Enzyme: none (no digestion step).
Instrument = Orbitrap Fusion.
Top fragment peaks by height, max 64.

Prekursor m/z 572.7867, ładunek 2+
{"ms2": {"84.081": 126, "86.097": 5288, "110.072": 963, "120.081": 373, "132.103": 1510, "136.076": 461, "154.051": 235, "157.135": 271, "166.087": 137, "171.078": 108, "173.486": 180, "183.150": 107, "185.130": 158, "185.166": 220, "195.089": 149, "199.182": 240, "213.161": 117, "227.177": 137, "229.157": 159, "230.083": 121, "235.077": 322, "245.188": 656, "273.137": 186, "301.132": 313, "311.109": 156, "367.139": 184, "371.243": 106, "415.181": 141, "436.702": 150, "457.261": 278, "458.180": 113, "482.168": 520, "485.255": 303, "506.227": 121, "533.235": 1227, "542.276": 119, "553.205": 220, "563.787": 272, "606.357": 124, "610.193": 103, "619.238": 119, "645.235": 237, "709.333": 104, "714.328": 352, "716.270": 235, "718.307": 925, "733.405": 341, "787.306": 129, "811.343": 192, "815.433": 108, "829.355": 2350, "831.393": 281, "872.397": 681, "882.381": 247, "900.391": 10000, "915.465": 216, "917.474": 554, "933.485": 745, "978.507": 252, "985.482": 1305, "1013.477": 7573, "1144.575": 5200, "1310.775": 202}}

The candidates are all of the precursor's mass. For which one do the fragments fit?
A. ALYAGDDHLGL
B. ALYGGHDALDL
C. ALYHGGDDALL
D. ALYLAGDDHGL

The answer is ALYHGGDDALL, option C.

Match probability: 99%
Ion assignments: 132.10: y1; 245.19: y2; 185.13: b2; 485.26: b4; 542.28: b5; 714.33: b7; 829.36: b8; 415.18: b8 2+; 900.39: b9; 1013.48: b10; 227.18: y2-H2O; 811.34: b8-H2O; 882.38: b9-H2O; 157.14: a2; 457.26: a4; 872.40: a9; 985.48: a10; 563.79: p-H2O 2+; 1144.58: p; 195.09: internal HG; 273.14: internal YH-CO; 301.13: internal YH; 367.14: internal HGGD; 86.10: imm(L/I); 110.07: imm(H); 136.08: imm(Y)